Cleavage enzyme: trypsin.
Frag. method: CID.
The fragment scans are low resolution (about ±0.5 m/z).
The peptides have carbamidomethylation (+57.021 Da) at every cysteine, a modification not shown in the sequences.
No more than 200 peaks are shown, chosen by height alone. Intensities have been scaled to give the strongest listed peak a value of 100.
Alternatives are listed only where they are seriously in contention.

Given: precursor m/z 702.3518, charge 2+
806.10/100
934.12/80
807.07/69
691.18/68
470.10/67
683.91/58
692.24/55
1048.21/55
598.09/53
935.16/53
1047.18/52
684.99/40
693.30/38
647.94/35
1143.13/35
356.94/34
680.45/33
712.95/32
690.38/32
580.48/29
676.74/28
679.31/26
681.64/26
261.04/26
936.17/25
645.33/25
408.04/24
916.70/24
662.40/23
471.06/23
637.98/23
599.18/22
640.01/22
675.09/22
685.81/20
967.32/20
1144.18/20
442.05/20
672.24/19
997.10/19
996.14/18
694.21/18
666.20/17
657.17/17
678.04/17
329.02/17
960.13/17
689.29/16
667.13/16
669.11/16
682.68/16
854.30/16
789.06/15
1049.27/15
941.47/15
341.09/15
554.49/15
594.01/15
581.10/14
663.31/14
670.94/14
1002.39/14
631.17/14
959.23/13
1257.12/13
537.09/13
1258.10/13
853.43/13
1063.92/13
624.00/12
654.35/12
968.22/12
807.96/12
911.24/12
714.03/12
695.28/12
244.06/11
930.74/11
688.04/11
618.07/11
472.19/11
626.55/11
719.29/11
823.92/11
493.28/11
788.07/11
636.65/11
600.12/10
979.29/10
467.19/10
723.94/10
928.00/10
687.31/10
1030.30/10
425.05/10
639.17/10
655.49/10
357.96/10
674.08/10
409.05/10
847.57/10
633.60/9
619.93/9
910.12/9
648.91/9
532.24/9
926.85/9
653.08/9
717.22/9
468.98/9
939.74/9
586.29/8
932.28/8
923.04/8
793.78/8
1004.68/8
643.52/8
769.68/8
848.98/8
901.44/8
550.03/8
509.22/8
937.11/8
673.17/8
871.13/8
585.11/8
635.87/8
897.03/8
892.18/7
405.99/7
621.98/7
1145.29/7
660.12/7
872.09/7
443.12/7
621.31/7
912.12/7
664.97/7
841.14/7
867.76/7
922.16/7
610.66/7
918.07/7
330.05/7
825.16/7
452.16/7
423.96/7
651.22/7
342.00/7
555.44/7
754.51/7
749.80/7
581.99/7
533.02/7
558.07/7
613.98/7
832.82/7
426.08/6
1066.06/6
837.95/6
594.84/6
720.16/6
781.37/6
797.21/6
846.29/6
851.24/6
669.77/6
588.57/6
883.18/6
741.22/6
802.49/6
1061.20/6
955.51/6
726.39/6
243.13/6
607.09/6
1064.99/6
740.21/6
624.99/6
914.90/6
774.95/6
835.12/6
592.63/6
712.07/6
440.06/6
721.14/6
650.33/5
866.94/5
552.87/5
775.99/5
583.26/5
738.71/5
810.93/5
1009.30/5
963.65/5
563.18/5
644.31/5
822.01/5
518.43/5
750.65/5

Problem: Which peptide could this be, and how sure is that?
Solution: GADILQDPWFNK [almost certain, 99%]

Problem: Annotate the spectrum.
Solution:
261.04	y2+
408.04	y3+
594.01	y4+
691.18	y5+
806.10	y6+
934.12	y7+
1047.18	y8+
356.94	b4+
470.10	b5+
598.09	b6+
712.95	b7+
996.14	b9+
1143.13	b10+
452.16	b5-H2O+
329.02	a4+
442.05	a5+
357.96	b4+ 13C
471.06	b5+ 13C
594.84	y4+ 13C
599.18	b6+ 13C
714.03	b7+ 13C
935.16	y7+ 13C
1144.18	b10+ 13C

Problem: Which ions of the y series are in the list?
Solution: y2, y3, y4, y5, y6, y7 and y8.

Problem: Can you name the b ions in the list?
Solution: b4, b5, b6, b7, b9 and b10.

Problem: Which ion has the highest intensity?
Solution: The ion at m/z 806.10 is y6+, corresponding to the last 6 residues (DPWFNK), charge 1+.